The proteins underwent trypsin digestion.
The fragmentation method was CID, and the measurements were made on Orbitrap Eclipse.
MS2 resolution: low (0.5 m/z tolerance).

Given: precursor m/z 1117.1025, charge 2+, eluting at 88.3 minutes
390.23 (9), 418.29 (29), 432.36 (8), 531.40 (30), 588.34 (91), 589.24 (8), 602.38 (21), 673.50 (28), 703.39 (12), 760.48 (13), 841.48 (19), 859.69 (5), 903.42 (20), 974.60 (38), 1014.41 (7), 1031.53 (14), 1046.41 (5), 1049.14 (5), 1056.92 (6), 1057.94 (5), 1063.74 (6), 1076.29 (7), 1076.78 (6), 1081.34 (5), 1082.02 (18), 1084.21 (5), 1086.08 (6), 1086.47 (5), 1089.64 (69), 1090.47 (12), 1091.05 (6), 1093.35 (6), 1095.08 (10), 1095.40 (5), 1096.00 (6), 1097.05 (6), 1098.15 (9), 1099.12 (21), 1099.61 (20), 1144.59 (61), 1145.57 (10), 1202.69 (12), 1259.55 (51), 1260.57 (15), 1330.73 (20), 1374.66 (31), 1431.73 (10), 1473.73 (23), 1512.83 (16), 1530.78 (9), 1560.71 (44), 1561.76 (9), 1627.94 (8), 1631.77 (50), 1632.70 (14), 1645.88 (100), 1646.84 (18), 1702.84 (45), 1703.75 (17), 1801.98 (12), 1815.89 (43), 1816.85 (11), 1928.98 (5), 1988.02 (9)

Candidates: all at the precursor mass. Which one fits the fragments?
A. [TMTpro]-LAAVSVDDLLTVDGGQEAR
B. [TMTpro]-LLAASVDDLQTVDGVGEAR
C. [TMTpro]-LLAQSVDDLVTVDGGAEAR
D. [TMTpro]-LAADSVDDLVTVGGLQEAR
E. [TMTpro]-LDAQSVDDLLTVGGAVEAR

B

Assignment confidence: 0.99
Matched peaks: 390.23 is a1+, 418.29 is b1+, 432.36 is y4+, 531.40 is b2+, 588.34 is y6+, 589.24 is y6+ isotope, 602.38 is b3+, 673.50 is b4+, 703.39 is y7+, 760.48 is b5+, 841.48 is b6-H2O+, 859.69 is b6+, 903.42 is y9+, 974.60 is b7+, 1014.41 is y10-NH3+, 1031.53 is y10+, 1089.64 is b8+, 1090.47 is b8+ isotope, 1144.59 is y11+, 1145.57 is y11+ isotope, 1202.69 is b9+, 1259.55 is y12+, 1260.57 is y12+ isotope, 1330.73 is b10+, 1374.66 is y13+, 1431.73 is b11+, 1473.73 is y14+, 1512.83 is b12-H2O+, 1530.78 is b12+, 1560.71 is y15+, 1561.76 is y15+ isotope, 1627.94 is b13-H2O+, 1631.77 is y16+, 1632.70 is y16+ isotope, 1645.88 is b13+, 1646.84 is b13+ isotope, 1702.84 is y17+, 1703.75 is y17+ isotope, 1801.98 is b15+, 1815.89 is y18+, 1816.85 is y18+ isotope, 1988.02 is b17+